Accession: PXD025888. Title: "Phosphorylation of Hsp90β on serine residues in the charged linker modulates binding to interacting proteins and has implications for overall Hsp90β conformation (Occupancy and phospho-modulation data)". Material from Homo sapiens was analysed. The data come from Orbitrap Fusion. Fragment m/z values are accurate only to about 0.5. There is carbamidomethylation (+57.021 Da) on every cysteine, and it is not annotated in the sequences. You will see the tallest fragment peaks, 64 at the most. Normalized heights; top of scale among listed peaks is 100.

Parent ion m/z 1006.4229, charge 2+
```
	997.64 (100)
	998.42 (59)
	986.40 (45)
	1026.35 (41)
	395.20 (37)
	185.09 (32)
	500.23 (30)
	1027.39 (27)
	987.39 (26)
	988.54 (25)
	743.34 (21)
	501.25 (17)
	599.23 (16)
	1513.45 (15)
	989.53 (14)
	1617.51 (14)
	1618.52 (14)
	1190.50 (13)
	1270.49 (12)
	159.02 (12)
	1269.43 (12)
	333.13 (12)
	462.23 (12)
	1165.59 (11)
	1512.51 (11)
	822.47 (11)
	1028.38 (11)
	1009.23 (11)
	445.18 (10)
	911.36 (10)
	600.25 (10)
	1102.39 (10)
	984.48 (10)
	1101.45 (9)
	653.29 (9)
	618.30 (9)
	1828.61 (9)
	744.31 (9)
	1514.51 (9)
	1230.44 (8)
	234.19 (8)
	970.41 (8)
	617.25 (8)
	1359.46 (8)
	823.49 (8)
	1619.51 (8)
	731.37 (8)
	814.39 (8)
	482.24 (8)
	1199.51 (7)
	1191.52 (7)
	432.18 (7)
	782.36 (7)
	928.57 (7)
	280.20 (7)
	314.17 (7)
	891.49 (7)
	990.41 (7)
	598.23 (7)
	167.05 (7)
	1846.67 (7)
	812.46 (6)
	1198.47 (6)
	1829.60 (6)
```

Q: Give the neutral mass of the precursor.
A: 2010.831 Da, which is the difference m/z − 1.00728 multiplied by 2.

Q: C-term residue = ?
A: Arginine [R].

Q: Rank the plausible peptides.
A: R[+10.0083]LDEEEEDNEGGEWER[+10.0083] (confident, 99%)

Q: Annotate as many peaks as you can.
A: W immonium = 159.02, y1-H2O = 167.05, y1 = 185.09, b2 = 280.20, y2 = 314.17, b3 = 395.20, y3-H2O = 482.24, y3 = 500.23, b5 = 653.29, y6 = 743.34, y6 iso1 = 744.31, b6 = 782.36, b7 = 911.36, y8 = 986.40, y8 iso1 = 987.39, p-H2O++ = 997.64, b8 = 1026.35, b8 iso1 = 1027.39, y9 = 1101.45, y10 = 1230.44, b10 = 1269.43, y11 = 1359.46, b13 = 1512.51, y13 = 1617.51, y13 iso1 = 1618.52, y15-NH3 = 1828.61, y15-NH3 iso1 = 1829.60